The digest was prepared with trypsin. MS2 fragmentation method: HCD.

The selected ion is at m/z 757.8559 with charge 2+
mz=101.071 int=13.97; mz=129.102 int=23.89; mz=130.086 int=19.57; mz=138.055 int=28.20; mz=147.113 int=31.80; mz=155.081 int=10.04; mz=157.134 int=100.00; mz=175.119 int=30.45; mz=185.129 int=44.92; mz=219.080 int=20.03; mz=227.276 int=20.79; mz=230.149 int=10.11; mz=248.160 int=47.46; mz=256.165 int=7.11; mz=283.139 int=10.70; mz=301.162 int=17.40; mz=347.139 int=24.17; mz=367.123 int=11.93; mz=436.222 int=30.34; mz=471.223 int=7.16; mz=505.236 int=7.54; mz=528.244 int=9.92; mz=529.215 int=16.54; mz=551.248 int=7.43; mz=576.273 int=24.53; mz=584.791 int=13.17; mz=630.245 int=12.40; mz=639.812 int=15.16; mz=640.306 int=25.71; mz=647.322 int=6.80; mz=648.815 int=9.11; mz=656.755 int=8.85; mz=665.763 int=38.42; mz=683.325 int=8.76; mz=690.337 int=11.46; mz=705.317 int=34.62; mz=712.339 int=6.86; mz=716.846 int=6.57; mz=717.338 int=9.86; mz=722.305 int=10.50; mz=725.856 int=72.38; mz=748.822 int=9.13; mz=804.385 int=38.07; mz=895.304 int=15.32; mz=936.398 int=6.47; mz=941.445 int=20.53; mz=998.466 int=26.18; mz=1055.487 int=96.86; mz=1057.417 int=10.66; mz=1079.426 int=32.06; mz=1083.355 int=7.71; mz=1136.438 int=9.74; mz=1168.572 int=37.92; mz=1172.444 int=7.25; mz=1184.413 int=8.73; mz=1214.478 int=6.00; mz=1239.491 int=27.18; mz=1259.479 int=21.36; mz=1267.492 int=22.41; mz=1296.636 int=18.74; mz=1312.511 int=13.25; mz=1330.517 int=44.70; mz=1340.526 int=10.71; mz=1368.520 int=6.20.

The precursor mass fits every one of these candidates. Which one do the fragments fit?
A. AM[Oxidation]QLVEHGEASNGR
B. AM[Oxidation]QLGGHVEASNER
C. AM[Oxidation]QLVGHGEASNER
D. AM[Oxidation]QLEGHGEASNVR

B (AM[Oxidation]QLGGHVEASNER).

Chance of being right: 0.99
Ion assignments: 101.071 Imm-Q; 155.081 b2-CH4SO+; 175.119 y1+; 219.080 b2+; 283.139 b3-CH4SO+; 347.139 b3+; 471.223 y8++; 505.236 y4+; 528.244 y10++; 576.273 y5+; 584.791 y11++; 639.812 y12-H2O++; 640.306 y12-NH3++; 647.322 b7-CH4SO+; 648.815 y12++; 705.317 y6+; 725.856 p-CH4SO++; 804.385 y7+; 941.445 y8+; 998.466 y9+; 1055.487 y10+; 1168.572 y11+; 1296.636 y12+